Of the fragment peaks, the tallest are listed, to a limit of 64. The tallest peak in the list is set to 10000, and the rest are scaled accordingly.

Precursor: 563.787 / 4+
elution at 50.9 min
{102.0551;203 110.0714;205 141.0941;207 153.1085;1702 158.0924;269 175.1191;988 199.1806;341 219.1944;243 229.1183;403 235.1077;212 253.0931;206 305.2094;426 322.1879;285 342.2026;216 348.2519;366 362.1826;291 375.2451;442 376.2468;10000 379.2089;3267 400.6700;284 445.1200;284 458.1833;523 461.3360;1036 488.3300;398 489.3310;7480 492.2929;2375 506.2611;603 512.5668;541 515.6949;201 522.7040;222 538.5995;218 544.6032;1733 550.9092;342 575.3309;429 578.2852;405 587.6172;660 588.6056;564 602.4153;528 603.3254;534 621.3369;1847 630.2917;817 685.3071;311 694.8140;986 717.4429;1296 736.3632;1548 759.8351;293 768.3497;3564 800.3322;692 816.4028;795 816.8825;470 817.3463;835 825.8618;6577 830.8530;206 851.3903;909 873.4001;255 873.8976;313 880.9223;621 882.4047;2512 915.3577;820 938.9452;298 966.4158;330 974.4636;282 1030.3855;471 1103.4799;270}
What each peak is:
175.12	y1
322.19	y2
379.21	y3
492.29	y4
621.34	y5
736.36	y6
851.39	y7
966.42	y8
1103.48	y9
630.29	y10²⁺
694.81	y11²⁺
768.35	y12²⁺
512.57	y12³⁺
825.86	y13²⁺
550.91	y13³⁺
882.40	y14²⁺
588.61	y14³⁺
938.95	y15²⁺
376.25	b1
489.33	b2
602.42	b3
717.44	b4
575.33	b7²⁺
506.26	b10³⁺
816.40	b11²⁺
544.60	b11³⁺
880.92	b12²⁺
587.62	b12³⁺
158.09	y1-NH3
362.18	y3-NH3
603.33	y5-H2O
759.84	y12-NH3²⁺
817.35	y13-NH3²⁺
873.40	y14-H2O²⁺
873.90	y14-NH3²⁺
348.25	a1
461.34	a2
229.12	int(LD)
253.09	int(HD)
342.20	int(LLD)
102.06	immonium E
110.07	immonium H
305.21	whole tag
Match: (+304.21)-ALLDFERHDDDELGFR
ID confidence: confident, 99%
Also possible: none
Mods: an iTRAQ 8-plex tag on the N-terminus; Molecular formula: C92[13C]7H150N27[15N]O32; Intensity explained: 87%; Bond coverage: 15 of 15; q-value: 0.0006; Source protein: Small G protein signaling modulator 3 (Sgsm3, Q6P6R7); Protein positions: 486-501; Measured neutral mass: 2251.119 Da; Stretches of unproven order: none

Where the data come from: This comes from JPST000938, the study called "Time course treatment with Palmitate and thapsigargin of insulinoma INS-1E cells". The sample originates from Rattus rattus. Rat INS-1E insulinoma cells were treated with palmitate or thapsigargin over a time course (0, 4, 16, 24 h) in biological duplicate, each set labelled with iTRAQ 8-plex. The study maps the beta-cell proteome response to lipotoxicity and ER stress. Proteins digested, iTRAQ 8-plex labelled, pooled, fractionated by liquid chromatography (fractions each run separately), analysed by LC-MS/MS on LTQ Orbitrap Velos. Sample conditions: material: INS-1E insulinoma cells; strain: INS-1E. Enzymatic digestion was performed using trypsin. Fragmentation: HCD; instrument: LTQ Orbitrap Velos.